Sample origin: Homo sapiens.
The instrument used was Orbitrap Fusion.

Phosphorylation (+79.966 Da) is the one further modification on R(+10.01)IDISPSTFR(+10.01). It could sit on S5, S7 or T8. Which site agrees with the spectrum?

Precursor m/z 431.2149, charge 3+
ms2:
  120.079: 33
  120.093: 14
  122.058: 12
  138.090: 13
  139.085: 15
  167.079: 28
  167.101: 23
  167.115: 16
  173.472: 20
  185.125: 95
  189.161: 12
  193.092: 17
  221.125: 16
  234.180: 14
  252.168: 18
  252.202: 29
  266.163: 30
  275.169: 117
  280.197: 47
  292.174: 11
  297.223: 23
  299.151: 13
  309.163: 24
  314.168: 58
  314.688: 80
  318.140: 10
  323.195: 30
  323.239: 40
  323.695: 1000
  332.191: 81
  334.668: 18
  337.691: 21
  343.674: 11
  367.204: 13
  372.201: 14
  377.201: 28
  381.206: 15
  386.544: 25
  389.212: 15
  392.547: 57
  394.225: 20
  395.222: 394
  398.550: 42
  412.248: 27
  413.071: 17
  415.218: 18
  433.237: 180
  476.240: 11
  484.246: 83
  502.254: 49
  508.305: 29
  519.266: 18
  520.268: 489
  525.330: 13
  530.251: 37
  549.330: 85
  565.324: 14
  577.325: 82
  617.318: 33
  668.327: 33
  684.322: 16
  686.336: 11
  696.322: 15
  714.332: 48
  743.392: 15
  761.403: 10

Site = S5; peptide = R(+10.01)IDIS(+79.97)PSTFR(+10.01). The site that agrees with y5^2+ at 309.163, y4 at 520.268 and y5 at 617.318 is S5 and not S7. With the modification on S5 there is a fit to y3 at 433.237, y4 at 520.268 and y5 at 617.318; with it on T8 there is not.

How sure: confident
Peak labels:
| m/z | ion |
|---|---|
| 185.125 | y1 +R(+10.01) |
| 332.191 | y2 +F |
| 433.237 | y3 +T |
| 520.268 | y4 +S |
| 617.318 | y5 +P |
| 309.163 | y5^2+ |
| 280.197 | b2 +R(+10.01)I |
| 395.222 | b3 +D |
| 508.305 | b4 +I |
| 167.115 | y1-H2O |
| 502.254 | y4-H2O |
| 686.336 | y6-H3PO4 |
| 343.674 | y6-H3PO4^2+ |
| 577.325 | b5-H3PO4 |
| 337.691 | b6-H3PO4^2+ |
| 761.403 | b7-H3PO4 |
| 381.206 | b7-H3PO4^2+ |
| 252.202 | a2 |
| 398.550 | precursor-H3PO4^3+ |
| 120.079 | F immonium |